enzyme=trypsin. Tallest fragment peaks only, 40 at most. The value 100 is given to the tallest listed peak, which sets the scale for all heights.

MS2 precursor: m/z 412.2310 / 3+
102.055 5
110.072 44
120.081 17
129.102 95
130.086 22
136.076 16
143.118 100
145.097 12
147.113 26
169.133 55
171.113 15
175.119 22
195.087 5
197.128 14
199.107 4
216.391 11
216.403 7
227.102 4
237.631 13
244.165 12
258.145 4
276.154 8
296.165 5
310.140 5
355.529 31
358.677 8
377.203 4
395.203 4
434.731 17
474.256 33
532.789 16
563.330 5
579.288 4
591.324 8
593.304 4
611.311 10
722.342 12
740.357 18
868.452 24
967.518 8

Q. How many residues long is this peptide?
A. The peptide is 11 residues long.

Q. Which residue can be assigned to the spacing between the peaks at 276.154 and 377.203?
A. A gap of 101.049 fits threonine (T), residue mass 101.048.

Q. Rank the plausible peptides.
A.
* GIPVKEHPTEK, probability 99%

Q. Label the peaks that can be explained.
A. a2+ 143.118; y1-H2O+ 129.102; internal PV-CO 169.133; imm(H) 110.072; y4+ 474.256; y9+++ 355.529; y1+ 147.113; y7+ 868.452; y1-NH3+ 130.086; y6+ 740.357; y7++ 434.731; y9++ 532.789; b2+ 171.113; internal PV 197.128; y4++ 237.631; y6-H2O+ 722.342; y5+ 611.311; internal PVKEH 591.324; y8+ 967.518; y2+ 276.154; imm(E) 102.055; y2-H2O+ 258.145; y3+ 377.203; internal PT 199.107; internal KEH 395.203; y5-H2O+ 593.304